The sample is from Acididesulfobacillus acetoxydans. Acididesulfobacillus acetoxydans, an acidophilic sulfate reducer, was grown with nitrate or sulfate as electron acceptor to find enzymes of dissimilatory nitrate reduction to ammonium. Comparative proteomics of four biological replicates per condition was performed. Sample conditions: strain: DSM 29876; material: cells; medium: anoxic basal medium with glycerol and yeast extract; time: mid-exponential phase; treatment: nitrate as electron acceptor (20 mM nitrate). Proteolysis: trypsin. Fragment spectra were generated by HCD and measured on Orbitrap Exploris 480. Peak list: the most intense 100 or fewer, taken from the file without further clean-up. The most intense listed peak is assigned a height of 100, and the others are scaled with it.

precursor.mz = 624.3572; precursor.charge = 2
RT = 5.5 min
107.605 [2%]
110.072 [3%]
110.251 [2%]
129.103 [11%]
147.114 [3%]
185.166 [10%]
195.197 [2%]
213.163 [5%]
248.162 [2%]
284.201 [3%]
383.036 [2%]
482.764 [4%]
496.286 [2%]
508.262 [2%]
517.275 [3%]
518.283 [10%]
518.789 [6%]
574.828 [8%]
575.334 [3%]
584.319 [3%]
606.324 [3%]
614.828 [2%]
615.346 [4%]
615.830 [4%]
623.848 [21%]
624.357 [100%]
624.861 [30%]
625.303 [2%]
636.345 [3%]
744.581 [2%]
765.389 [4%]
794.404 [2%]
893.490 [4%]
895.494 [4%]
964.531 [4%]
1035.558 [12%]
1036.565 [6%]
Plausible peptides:
1. VLAAKEKEMTK - 0.99
Mods: none | Formula: C54H98N14O17S | Calculated mass: 1246.6955 Da | Matched intensity: 79% | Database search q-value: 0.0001 | Protein match: Nuclease SbcCD subunit C (DEACI_0396, A0A8S0VVR2) | Residues: 122-132 | Organism: Acididesulfobacillus acetoxydans | Observed mass: 1246.700 Da | Residues whose order the peaks leave open: K7-M9
Assigned peaks: 129.103 -> y1-H2O | 147.114 -> y1 | 185.166 -> a2 | 213.163 -> b2 | 248.162 -> y2 | 284.201 -> b3 | 482.764 -> y8^2+ | 518.283 -> y9^2+ | 518.789 -> y9^2+ isotope | 574.828 -> y10^2+ | 575.334 -> y10^2+ isotope | 615.346 -> prec-H2O^2+ | 624.357 -> prec^2+ | 624.861 -> prec^2+ isotope | 636.345 -> y5 | 765.389 -> y6 | 893.490 -> y7 | 964.531 -> y8 | 1035.558 -> y9 | 1036.565 -> y9 isotope